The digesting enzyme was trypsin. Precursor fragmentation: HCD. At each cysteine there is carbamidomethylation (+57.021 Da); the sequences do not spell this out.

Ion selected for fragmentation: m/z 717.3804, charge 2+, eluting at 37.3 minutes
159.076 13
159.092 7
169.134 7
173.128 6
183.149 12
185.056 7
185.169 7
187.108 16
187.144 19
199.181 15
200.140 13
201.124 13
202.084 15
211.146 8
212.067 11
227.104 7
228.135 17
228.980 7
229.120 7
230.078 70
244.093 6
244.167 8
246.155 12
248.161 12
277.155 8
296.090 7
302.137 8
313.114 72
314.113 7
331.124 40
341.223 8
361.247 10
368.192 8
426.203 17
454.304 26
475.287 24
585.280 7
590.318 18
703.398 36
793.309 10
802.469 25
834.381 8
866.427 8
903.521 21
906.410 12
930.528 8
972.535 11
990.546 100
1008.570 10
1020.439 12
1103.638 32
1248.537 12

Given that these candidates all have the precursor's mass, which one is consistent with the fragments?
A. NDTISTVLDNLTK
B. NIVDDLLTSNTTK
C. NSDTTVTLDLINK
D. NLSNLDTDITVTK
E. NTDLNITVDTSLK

Option A, NDTISTVLDNLTK.

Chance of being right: 0.99
Explained peaks: 173.128 int(IS-28), 200.140 int(NL-28), 201.124 int(IS), 202.084 a(2), 212.067 b(2)-18, 228.135 int(NL), 229.120 int(LD), 230.078 b(2), 248.161 y(2), 313.114 b(3)-18, 331.124 b(3), 361.247 y(3), 426.203 b(4)-18, 475.287 y(4), 590.318 y(5), 703.398 y(6), 802.469 y(7), 903.521 y(8), 972.535 y(9)-18, 990.546 y(9), 1103.638 y(10)